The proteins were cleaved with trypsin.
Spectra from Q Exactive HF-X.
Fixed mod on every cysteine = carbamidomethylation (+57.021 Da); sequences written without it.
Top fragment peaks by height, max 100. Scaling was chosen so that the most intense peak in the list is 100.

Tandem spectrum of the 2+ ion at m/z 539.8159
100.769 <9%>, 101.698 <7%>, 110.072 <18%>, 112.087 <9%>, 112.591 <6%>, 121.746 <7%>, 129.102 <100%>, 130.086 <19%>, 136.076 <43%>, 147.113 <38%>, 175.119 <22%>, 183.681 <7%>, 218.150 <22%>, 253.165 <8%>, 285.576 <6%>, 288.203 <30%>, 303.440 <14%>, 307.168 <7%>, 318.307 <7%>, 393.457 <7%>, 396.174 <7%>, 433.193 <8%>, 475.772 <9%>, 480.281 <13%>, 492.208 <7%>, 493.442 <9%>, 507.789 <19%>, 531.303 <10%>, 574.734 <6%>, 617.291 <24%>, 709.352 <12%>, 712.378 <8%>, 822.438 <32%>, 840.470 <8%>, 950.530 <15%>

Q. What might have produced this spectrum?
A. KKINDYVAK (99%)

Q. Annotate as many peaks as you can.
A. y1-H2O 129.10 | immonium Y 136.08 | y1 147.11 | y7 822.44 | y2 218.15 | y1-NH3 130.09 | y8 950.53 | y4 480.28 | y6 709.35 | precursor-NH3²⁺ 531.30 | y8²⁺ 475.77 | NDYV internal 492.21

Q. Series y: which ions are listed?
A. y1, y2, y4, y6, y7 and y8.

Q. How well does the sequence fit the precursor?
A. Expected m/z 539.8164; deviation -0.9 ppm.